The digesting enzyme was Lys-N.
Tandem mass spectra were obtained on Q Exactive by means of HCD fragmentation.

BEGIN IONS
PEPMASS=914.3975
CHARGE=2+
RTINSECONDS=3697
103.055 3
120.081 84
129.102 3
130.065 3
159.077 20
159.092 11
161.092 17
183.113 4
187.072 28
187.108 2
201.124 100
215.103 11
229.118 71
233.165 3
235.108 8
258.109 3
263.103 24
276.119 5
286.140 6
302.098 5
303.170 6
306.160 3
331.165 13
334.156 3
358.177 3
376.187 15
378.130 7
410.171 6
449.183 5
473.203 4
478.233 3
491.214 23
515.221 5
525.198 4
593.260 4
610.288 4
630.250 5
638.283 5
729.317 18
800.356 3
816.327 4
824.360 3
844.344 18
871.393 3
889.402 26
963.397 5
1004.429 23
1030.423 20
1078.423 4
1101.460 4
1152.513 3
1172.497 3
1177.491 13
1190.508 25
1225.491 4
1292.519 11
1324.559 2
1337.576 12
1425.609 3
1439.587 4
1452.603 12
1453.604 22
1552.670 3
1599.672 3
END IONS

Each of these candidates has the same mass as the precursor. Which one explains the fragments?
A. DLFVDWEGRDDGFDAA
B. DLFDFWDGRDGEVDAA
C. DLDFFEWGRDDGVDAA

B

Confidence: 99%
Identified fragments:
* 201.124 = a2
* 120.081 = immonium F
* 229.118 = b2
* 187.072 = GE internal
* 889.402 = y9
* 1190.508 = y11
* 263.103 = FD internal
* 491.214 = b4
* 1004.429 = y10
* 1453.604 = b12
* 159.077 = GE-28 internal
* 161.092 = y2
* 376.187 = b3
* 1337.576 = y12
* 1452.603 = y13
* 215.103 = VD internal
* 159.092 = immonium W
* 235.108 = FD-28 internal
* 410.171 = FDF internal
* 286.140 = GEV internal
* 638.283 = b5
* 276.119 = y3
* 302.098 = DGE internal
* 449.183 = DFW internal
* 610.288 = a5
* 473.203 = b4-18
* 1425.609 = a12
* 334.156 = FW internal
* 258.109 = y3-18
* 1152.513 = b9
* 358.177 = b3-18
* 1599.672 = y14
* 1552.670 = b13
* 1172.497 = y11-18
* 871.393 = y9-18
* 824.360 = b6
* 306.160 = FW-28 internal
* 1324.559 = b11
* 187.108 = VD-28 internal